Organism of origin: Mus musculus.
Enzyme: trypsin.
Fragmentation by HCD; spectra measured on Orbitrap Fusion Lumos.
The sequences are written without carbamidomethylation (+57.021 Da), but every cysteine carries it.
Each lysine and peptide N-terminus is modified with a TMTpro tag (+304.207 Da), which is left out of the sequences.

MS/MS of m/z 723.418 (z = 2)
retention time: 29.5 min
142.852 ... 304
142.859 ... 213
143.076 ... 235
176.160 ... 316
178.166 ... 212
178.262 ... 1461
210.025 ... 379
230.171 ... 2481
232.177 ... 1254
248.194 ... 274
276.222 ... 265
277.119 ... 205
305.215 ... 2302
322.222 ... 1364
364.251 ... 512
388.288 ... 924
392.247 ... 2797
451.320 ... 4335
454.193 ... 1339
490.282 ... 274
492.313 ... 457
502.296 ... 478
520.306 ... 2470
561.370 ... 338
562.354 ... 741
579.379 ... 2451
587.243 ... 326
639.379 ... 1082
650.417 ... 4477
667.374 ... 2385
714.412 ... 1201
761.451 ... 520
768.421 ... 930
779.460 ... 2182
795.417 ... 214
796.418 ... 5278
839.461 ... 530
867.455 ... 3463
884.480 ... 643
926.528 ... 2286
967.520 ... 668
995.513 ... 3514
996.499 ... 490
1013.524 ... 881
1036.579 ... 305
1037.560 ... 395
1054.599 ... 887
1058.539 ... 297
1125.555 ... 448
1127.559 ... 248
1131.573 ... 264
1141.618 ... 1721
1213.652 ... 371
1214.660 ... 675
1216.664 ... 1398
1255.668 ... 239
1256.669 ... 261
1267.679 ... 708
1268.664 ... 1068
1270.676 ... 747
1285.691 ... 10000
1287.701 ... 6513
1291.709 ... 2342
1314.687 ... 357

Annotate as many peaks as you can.
* 451.320 = y1 +K
* 579.379 = y2 +Q
* 650.417 = y3 +A
* 779.460 = y4 +E
* 926.528 = y5 +F
* 392.247 = b1 +S
* 520.306 = b2 +Q
* 667.374 = b3 +F
* 796.418 = b4 +E
* 867.455 = b5 +A
* 995.513 = b6 +Q
* 561.370 = y2-H2O
* 562.354 = y2-NH3
* 761.451 = y4-H2O
* 1036.579 = y6-H2O
* 1037.560 = y6-NH3
* 502.296 = b2-H2O
* 364.251 = a1
* 492.313 = a2
* 639.379 = a3
* 768.421 = a4
* 839.461 = a5
* 967.520 = a6
* 714.412 = precursor-H2O 2+
* 277.119 = int FE
* 305.215 = intact tag

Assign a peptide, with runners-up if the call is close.
#1 SQFEAQK, 0.99

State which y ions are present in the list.
y1, y2, y3, y4 and y5.

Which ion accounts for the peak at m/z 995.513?
The ion observed at m/z 995.513 is b6. It represents the first 6 residues (SQFEAQ), charge 1+.

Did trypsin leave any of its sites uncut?
It has none.

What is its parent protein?
Isocitrate dehydrogenase [NADP] cytoplasmic (Idh1, O88844), residues 237 to 243.